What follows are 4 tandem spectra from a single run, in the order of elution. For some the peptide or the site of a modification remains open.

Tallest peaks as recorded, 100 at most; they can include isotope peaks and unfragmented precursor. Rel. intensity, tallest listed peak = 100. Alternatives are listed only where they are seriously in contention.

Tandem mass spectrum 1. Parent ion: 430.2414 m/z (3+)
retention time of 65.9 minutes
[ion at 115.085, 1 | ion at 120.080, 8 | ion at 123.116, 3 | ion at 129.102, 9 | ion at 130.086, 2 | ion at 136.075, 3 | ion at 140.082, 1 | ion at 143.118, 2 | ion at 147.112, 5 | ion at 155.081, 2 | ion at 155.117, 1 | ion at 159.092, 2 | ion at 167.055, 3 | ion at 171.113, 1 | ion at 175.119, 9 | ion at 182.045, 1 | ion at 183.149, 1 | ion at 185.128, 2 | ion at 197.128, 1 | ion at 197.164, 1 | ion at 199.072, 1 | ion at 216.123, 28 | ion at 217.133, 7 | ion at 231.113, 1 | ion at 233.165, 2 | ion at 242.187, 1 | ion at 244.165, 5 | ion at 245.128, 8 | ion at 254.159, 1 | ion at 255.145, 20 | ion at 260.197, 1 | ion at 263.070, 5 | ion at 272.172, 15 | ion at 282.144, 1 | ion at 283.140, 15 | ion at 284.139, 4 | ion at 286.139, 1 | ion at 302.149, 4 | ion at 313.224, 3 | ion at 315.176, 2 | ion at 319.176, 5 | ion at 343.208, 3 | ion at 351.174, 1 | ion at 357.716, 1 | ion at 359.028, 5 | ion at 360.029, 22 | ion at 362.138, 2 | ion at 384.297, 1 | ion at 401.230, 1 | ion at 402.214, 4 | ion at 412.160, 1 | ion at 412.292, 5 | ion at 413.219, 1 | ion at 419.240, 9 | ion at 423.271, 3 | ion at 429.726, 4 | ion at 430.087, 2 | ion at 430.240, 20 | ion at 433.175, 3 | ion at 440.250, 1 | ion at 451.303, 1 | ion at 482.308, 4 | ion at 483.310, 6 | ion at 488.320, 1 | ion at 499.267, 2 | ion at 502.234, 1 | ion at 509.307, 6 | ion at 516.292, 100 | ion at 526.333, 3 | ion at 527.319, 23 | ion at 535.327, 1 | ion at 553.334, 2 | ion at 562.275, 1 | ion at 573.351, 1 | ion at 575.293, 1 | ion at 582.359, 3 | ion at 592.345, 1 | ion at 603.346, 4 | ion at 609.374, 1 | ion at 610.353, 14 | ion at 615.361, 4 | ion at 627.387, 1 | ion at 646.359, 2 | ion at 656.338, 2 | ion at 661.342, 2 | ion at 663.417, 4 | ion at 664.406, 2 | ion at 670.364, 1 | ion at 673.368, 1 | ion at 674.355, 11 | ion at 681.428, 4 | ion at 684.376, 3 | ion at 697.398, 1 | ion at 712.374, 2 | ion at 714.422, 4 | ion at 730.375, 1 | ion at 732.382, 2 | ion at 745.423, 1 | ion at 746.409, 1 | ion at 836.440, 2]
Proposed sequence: KLAVN(deam)M(ox)VPFPR (99%)
Fragment ions: y4 at 516.292 | b5 at 527.319 | precursor^3 at 430.240 | y2-NH3 at 255.145 | y2 at 272.172 | b6-CH4SO at 610.353 | b6 at 674.355 | y1 at 175.119 | y3 at 419.240 | imm F at 120.080 | internal PF at 245.128 | internal PF-CO at 217.133 | b5-H2O at 509.307 | b4 at 412.292 | internal N(deam)M(ox) at 263.070 | y3-NH3 at 402.214 | y5 at 615.361 | internal AVN(deam)M(ox) at 433.175 | b3 at 313.224 | y4-NH3 at 499.267 | a6 at 646.359 | b6-H2O at 656.338 | internal VN(deam)M(ox) at 362.138 | internal LA at 185.128 | internal AV-CO at 143.118 | internal AVN(deam) at 286.139 | y3-H2O at 401.230 | a4 at 384.297 | internal VP at 197.128 | internal AV at 171.113 | b2 at 242.187 | y2-H2O at 254.159

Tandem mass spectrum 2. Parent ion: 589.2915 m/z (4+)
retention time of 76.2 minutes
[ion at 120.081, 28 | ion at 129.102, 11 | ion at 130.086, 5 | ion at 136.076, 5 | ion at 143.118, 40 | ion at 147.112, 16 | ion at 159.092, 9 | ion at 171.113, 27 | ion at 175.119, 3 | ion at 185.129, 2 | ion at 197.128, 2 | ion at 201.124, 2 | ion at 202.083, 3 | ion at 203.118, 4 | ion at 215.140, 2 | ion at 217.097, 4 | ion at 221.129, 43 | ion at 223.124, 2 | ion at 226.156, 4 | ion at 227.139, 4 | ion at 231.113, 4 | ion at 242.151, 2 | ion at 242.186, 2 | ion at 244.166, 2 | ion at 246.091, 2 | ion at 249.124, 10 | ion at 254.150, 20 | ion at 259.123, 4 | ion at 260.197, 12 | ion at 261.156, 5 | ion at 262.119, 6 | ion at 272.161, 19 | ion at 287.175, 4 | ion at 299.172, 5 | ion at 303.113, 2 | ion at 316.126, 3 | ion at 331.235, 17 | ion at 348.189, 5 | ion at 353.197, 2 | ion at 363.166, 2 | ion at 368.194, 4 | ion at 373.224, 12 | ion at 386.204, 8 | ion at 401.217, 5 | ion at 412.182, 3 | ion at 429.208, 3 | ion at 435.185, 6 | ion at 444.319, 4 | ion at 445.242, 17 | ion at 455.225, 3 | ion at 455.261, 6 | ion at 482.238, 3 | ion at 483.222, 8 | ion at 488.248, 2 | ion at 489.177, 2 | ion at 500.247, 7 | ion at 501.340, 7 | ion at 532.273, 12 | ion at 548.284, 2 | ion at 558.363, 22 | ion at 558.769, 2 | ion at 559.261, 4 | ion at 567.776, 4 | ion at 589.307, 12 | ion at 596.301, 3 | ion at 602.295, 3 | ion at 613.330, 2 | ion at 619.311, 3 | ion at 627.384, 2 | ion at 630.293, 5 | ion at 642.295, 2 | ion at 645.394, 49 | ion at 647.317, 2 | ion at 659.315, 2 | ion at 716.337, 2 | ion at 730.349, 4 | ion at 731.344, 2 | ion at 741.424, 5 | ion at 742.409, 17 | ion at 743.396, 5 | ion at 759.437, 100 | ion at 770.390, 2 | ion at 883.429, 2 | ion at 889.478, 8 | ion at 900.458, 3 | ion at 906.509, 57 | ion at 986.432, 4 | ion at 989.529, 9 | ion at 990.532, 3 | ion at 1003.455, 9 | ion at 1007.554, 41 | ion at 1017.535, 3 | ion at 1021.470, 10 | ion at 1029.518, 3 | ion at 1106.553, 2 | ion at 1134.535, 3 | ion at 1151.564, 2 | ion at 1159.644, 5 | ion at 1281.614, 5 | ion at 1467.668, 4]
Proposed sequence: FNGGGHLNHSIFWQNLSPSGGK (90%)
Fragment ions: imm F at 120.081 | y5 at 445.242 | y1 at 147.112 | y6 at 532.273 | y1-H2O at 129.102 | b10 at 1021.470 | imm W at 159.092 | b10-H2O at 1003.455 | b2 at 262.119 | y1-NH3 at 130.086 | b12 at 1281.614 | y4 at 348.189 | y3 at 261.156 | b11-NH3^2 at 559.261 | b11^2 at 567.776 | y11-NH3^2 at 602.295 | b11 at 1134.535 | a11 at 1106.553 | y14-H2O^2 at 770.390 | b11-H2O^2 at 558.769 | y5^2 at 223.124

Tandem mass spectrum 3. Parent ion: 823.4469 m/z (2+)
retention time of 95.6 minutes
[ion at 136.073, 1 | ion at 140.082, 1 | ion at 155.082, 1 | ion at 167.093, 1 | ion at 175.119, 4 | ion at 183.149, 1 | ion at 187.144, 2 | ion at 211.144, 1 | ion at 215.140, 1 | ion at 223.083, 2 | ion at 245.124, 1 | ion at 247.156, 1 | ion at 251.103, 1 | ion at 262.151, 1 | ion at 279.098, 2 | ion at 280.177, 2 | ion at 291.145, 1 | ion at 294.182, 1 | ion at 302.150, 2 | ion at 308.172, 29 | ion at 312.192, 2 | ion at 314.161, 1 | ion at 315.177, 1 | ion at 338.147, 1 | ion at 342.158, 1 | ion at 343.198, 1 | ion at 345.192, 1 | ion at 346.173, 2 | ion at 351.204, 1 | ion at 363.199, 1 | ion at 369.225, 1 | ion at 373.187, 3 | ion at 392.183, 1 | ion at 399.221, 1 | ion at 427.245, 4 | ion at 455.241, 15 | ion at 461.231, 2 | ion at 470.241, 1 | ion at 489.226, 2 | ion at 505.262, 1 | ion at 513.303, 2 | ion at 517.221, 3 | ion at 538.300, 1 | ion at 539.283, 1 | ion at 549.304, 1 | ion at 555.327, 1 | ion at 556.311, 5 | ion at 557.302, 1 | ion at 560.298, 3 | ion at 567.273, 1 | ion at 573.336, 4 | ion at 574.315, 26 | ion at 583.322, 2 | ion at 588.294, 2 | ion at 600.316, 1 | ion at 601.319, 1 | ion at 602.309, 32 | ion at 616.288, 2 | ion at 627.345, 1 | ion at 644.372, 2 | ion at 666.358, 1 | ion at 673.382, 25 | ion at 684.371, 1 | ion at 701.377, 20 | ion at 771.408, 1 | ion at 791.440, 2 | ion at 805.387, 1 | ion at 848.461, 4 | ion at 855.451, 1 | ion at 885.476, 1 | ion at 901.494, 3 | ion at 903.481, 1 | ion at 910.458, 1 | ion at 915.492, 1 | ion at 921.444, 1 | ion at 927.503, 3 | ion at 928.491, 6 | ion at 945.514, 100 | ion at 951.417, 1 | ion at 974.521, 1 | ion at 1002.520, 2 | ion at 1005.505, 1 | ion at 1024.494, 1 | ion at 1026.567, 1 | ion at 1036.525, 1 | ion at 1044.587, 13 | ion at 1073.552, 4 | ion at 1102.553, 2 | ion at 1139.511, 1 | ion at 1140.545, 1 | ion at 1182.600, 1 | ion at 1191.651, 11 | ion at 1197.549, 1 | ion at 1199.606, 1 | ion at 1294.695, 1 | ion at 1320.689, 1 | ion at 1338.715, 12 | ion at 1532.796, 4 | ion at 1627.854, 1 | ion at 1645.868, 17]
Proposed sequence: LH(cam)FFVPGFAPLTSR (60%); else (cam)-LHFFVPGFAPLTSR (30%)
Fragment ions for the leading candidate: y9 at 945.514 | b4 at 602.309 | b2 at 308.172 | a4 at 574.315 | a5 at 673.382 | b5 at 701.377 | b3 at 455.241 | y10 at 1044.587 | y12 at 1338.715 | y11 at 1191.651 | y9-NH3 at 928.491 | y5-NH3 at 556.311 | y8 at 848.461 | a3 at 427.245 | y5 at 573.336 | y1 at 175.119 | y13 at 1532.796 | b9 at 1073.552 | y9-H2O at 927.503 | internal PGFA at 373.187 | y6 at 644.372 | internal H(cam)FFV at 588.294 | b8 at 1002.520 | a2 at 280.177 | internal PGF at 302.150 | internal H(cam)FF at 489.226 | internal LT-CO at 187.144 | internal PLT at 312.192 | internal PGFAPL at 583.322 | y7 at 791.440 | y3-NH3 at 346.173 | b7 at 855.451 | y3-H2O at 345.192 | a8 at 974.521 | y5-H2O at 555.327 | y6-NH3 at 627.345 | internal PL at 211.144 | y10-H2O at 1026.567 | y3 at 363.199 | y2 at 262.151 | internal PGFAP at 470.241 | internal PL-CO at 183.149 | internal PLT-H2O at 294.182 | internal LT at 215.140 | internal H(cam)F at 342.158 | internal H(cam)F-CO at 314.161 | y2-NH3 at 245.124 | internal PG at 155.082 | internal PLTS at 399.221

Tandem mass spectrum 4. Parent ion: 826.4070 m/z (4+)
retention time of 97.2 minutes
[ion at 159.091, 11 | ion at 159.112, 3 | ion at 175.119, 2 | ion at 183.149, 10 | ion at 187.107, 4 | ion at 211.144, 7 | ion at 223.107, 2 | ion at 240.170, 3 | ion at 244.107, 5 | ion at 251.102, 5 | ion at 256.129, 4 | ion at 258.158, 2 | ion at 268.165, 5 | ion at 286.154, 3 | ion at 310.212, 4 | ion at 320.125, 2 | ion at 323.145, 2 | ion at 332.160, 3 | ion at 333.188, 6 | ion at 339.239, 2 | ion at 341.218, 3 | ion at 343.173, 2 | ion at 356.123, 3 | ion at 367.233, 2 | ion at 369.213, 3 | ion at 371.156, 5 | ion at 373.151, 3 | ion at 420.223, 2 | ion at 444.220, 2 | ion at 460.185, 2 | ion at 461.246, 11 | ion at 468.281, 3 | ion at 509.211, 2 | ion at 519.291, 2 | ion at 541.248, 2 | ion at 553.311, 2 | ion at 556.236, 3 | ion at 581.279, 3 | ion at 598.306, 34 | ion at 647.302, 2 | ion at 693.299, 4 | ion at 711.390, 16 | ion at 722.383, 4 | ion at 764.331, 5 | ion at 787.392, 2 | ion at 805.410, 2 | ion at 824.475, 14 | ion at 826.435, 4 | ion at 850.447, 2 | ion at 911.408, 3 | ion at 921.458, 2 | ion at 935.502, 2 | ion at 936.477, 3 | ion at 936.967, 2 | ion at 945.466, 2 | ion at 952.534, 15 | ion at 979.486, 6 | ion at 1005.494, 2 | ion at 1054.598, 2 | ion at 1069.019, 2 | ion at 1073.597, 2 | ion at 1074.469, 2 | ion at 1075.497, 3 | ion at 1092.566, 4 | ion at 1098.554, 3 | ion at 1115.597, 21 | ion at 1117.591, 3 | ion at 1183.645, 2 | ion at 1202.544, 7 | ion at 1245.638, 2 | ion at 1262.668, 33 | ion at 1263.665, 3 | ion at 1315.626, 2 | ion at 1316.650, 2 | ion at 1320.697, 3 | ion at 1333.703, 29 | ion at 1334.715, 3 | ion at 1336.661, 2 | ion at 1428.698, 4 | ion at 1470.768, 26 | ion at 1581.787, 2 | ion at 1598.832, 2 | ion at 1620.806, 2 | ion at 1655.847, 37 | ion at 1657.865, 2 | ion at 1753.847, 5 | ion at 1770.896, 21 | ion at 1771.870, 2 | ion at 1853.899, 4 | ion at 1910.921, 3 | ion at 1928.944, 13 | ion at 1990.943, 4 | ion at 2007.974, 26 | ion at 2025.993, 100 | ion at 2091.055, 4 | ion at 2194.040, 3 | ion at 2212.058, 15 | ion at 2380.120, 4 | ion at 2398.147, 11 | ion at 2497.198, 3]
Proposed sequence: VSYSTGPIVWGEPGTN(deam)GQHAFYQLIHQGTR picked at isotope +1 (85%)
Fragment ions: y18 at 2025.993 | y14 at 1655.847 | y5 at 598.306 | y10 at 1262.668 | y11 at 1333.703 | y12 at 1470.768 | y18-H2O at 2007.974 | y15 at 1770.896 | y9 at 1115.597 | y6 at 711.390 | y8 at 952.534 | y20 at 2212.058 | y7 at 824.475 | y17 at 1928.944 | imm W at 159.091 | y21 at 2398.147 | y4 at 461.246 | internal PI-CO at 183.149 | internal PI at 211.144 | y3 at 333.188 | internal SY at 251.102 | internal GPI at 268.165 | internal PGTN(deam) at 371.156 | internal WG at 244.107 | y15-NH3 at 1753.847 | y21-H2O at 2380.120 | y16-H2O at 1853.899 | internal PIV at 310.212 | b2 at 187.107 | internal TGP at 256.129 | y16^2 at 936.477 | y17-H2O at 1910.921 | internal WGE at 373.151 | y22 at 2497.198 | y11 iso1 at 1334.715 | internal PGTN(deam)GQ at 556.236 | y5-NH3 at 581.279 | internal TGPI at 369.213 | y20-H2O at 2194.040 | y10 iso1 at 1263.665 | b3-H2O at 332.160 | a2 at 159.112 | y9-NH3 at 1098.554 | internal VW at 286.154 | y1 at 175.119 | internal SY-CO at 223.107 | b8 at 805.410 | y10-NH3 at 1245.638 | internal GQH at 323.145 | y13-NH3 at 1581.787 | y8-NH3 at 935.502 | y4-NH3 at 444.220 | internal PIVWG at 553.311 | y13 at 1598.832 | b8-H2O at 787.392 | y2-H2O at 258.158 | internal GPIV at 367.233 | y19-H2O^2 at 1069.019

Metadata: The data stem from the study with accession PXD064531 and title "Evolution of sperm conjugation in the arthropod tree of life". Recorded for this sample: organism: Cuerna striata; material: spermatostyles (pooled from several males); extract: SDS-PAGE gel slice, in-gel tryptic digest; fraction: gel slice 3. The enzyme used for digestion was trypsin. Analysis was carried out on Orbitrap Fusion Lumos.